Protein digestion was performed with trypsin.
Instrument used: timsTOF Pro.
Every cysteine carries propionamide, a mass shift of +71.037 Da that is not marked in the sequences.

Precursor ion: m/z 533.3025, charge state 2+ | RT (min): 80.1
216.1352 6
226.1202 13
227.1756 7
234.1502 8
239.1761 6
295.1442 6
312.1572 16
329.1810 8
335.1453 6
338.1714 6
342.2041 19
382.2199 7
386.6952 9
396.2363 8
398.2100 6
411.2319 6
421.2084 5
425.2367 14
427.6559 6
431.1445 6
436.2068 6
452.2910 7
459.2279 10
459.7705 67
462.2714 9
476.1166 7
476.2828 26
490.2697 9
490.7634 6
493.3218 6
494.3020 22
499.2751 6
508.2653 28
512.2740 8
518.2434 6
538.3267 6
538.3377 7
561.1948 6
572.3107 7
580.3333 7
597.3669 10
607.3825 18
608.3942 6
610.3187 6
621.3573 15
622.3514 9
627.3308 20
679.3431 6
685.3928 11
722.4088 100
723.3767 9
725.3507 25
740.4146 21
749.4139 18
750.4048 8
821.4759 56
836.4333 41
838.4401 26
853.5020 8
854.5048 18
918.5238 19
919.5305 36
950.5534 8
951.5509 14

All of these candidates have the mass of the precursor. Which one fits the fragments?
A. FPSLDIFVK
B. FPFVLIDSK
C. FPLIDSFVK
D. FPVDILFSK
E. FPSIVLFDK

D, sequence FPVDILFSK.

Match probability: 0.99
Fragment assignments: y2-H2O 216.1352; int(PVD) 312.1572; int(DIL) 342.2041; int(PVDI) 425.2367; b4 459.2279; y8++ 459.7705; y4-H2O 476.2828; y4 494.3020; int(PVDIL) 538.3267; b5 572.3107; y5 607.3825; b6 685.3928; y6 722.4088; y7 821.4759; y8 918.5238